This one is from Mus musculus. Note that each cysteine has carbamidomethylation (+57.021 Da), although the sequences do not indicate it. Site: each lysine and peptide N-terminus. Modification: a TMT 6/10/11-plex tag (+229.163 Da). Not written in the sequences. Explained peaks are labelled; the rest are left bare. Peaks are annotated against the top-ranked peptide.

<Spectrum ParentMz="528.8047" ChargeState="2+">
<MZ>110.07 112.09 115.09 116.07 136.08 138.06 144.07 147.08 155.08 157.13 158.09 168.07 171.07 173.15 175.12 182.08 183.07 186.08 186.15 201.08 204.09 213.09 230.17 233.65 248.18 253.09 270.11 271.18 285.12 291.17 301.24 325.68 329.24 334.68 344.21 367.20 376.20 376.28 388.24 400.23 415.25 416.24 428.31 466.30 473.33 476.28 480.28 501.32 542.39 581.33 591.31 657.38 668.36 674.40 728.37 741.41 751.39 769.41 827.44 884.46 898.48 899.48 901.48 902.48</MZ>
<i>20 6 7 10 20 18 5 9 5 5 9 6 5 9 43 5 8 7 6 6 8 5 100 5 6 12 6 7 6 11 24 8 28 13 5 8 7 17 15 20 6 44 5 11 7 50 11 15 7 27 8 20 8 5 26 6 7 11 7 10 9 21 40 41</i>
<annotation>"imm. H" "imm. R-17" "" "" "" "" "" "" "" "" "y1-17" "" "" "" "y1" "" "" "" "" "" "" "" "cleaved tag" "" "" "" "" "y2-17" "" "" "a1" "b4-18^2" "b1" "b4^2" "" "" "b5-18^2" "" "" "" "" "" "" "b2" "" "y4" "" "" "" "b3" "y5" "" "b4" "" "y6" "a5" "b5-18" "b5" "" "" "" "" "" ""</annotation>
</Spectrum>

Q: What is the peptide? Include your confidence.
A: VHN[Deamidated]STLR, probability 99%

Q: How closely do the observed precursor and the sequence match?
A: The mass error is +2.1 ppm, as the calculated m/z is 528.8036.

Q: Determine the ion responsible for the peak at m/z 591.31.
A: mz=591.31; ion=y5; description=the last 5 residues (NSTLR), charge 1+

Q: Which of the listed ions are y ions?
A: y1, y4, y5 and y6.